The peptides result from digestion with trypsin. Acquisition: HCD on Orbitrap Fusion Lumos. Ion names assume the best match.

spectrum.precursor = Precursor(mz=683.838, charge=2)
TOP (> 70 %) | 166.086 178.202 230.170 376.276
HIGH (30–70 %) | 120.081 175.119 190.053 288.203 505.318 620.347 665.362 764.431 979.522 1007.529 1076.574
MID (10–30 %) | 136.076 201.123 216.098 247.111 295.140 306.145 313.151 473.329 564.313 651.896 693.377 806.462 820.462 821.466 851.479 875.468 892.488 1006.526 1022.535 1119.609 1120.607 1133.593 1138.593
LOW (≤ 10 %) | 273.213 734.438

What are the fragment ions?
175.119 (y1 +R), 288.203 (y2 +I), 564.313 (y4 +FE), 665.362 (y5 +T), 764.431 (y6 +V), 892.488 (y7 +Q), 979.522 (y8 +S), 1076.574 (y9 +P), 190.053 (b1 +[Acetyl]-M[Oxidation]), 875.468 (y7-NH3), 295.140 (internal PSQ-H2O), 313.151 (internal PSQ), 120.081 (imm(F))

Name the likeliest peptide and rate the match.
[Acetyl]-M[Oxidation]TPSQVTFEIR
Confidence: confident, 99%
Other candidates: -

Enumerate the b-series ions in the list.
b1.

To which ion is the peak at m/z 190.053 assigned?
The ion b1 accounts for m/z 190.053: the first residue (M), charge 1+.

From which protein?
Glycerophosphocholine phosphodiesterase GPCPD1 (Gpcpd1, Q8C0L9), residues 1 to 11.